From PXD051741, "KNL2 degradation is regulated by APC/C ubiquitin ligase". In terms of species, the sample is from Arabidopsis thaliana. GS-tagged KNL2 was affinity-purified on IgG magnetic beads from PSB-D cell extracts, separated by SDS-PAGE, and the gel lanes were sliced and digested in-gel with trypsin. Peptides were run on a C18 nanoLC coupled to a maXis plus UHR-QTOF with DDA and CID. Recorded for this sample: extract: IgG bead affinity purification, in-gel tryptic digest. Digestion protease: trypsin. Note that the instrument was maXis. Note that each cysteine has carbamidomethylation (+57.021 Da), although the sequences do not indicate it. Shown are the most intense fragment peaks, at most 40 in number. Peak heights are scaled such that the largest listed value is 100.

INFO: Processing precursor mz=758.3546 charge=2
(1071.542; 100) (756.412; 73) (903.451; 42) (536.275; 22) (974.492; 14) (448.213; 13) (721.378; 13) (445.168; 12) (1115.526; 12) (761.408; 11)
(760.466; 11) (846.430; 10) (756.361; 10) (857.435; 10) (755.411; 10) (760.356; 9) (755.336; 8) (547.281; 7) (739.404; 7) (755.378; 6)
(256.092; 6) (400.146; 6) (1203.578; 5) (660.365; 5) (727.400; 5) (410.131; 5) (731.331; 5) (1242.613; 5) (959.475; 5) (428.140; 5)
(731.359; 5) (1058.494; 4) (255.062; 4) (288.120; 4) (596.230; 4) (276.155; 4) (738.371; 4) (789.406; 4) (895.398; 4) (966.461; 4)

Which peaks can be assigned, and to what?
448.213: y4; 547.281: y5 +V; 660.365: y6 +L; 789.406: y7 +E; 846.430: y8 +G; 903.451: y9 +G; 974.492: y10 +A; 1071.542: y11 +P; 536.275: y11^2; 1242.613: y13 +GN; 445.168: b5; 256.092: b3-H2O; 428.140: b5-NH3; 596.230: b7-NH3

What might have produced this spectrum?
DSAGNPAGGELVSADR (confidence 99%)